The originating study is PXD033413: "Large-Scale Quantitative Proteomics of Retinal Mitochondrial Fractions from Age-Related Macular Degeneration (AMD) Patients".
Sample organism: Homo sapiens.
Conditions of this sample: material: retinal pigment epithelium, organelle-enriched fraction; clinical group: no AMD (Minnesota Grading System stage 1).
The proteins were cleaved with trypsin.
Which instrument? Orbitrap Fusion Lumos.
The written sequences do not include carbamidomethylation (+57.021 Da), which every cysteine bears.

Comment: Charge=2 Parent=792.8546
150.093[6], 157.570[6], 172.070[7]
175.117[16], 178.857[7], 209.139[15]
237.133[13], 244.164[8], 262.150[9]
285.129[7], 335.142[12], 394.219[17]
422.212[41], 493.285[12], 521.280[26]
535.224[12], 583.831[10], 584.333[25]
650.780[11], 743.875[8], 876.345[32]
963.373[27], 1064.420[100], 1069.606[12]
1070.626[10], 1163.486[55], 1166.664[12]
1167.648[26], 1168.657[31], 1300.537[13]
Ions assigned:
1064.420  y9
1163.486  y10
422.212  b4
876.345  y7
963.373  y8
521.280  b5
394.219  a4
175.117  y1
209.139  internal HV-CO
237.133  internal HV
1300.537  y11
335.142  y2
493.285  a5
535.224  y4
650.780  y11²⁺
172.070  b2
Best hit: GNLHVTSPEDAECR
Assignment confidence: 99%
Runners-up: nothing close
Elemental formula: C63H101N21O25S; Precursor error: -3.3 ppm; Intensity explained: 70%; Protein's organism: Homo sapiens; Precursor neutral mass: 1583.695 Da; Order taken from the database: G1-N2, P8-D10, A11-E12